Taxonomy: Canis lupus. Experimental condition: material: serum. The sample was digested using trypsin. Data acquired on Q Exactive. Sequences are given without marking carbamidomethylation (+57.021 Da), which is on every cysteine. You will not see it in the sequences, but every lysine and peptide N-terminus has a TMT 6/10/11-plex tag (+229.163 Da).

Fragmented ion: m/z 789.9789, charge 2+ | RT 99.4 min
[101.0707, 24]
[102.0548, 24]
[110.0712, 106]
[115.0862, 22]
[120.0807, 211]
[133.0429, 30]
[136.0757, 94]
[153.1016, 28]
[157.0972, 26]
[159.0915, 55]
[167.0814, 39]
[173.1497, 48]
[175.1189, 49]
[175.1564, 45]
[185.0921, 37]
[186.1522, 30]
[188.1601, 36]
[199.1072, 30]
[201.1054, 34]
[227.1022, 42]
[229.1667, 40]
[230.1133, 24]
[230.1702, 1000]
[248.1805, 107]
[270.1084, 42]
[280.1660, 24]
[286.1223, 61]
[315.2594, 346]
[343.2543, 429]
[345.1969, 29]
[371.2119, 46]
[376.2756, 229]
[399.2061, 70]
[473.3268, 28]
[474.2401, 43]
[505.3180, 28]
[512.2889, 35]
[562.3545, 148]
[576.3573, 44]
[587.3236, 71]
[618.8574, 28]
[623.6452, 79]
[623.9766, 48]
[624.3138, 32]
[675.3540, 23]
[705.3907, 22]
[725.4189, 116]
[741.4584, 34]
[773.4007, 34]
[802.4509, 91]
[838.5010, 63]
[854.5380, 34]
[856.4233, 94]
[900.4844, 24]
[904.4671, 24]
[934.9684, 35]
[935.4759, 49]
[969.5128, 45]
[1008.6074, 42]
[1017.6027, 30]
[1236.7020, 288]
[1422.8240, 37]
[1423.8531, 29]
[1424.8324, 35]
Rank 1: IPMGLLYWK
Probability correct: 99%
Modifications: only the fixed ones; Monoisotopic mass: 1577.9409 Da; Error: +1.5 ppm; Explained intensity: 60%; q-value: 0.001; Neutral mass: 1577.943 Da; Specificity: one end was not made by the enzyme
Labelled peaks:
[101.0707, 24] (?)
[102.0548, 24] (?)
[110.0712, 106] (?)
[115.0862, 22] (?)
[120.0807, 211] (?)
[133.0429, 30] (?)
[136.0757, 94] (Y immonium)
[153.1016, 28] (?)
[157.0972, 26] (?)
[159.0915, 55] (W immonium)
[167.0814, 39] (?)
[173.1497, 48] (?)
[175.1189, 49] (?)
[175.1564, 45] (?)
[185.0921, 37] (?)
[186.1522, 30] (?)
[188.1601, 36] (?)
[199.1072, 30] (?)
[201.1054, 34] (?)
[227.1022, 42] (?)
[229.1667, 40] (?)
[230.1133, 24] (?)
[230.1702, 1000] (cleaved tag)
[248.1805, 107] (?)
[270.1084, 42] (?)
[280.1660, 24] (?)
[286.1223, 61] (int PMG)
[315.2594, 346] (a1+)
[343.2543, 429] (b1+)
[345.1969, 29] (?)
[371.2119, 46] (?)
[376.2756, 229] (y1+)
[399.2061, 70] (int PMGL)
[473.3268, 28] (?)
[474.2401, 43] (?)
[505.3180, 28] (?)
[512.2889, 35] (int PMGLL)
[562.3545, 148] (y2+)
[576.3573, 44] (?)
[587.3236, 71] (?)
[618.8574, 28] (y8++)
[623.6452, 79] (?)
[623.9766, 48] (?)
[624.3138, 32] (?)
[675.3540, 23] (int PMGLLY)
[705.3907, 22] (?)
[725.4189, 116] (y3+)
[741.4584, 34] (b5+)
[773.4007, 34] (?)
[802.4509, 91] (?)
[838.5010, 63] (y4+)
[854.5380, 34] (b6+)
[856.4233, 94] (?)
[900.4844, 24] (?)
[904.4671, 24] (?)
[934.9684, 35] (?)
[935.4759, 49] (?)
[969.5128, 45] (?)
[1008.6074, 42] (y6+)
[1017.6027, 30] (b7+)
[1236.7020, 288] (y8+)
[1422.8240, 37] (?)
[1423.8531, 29] (?)
[1424.8324, 35] (?)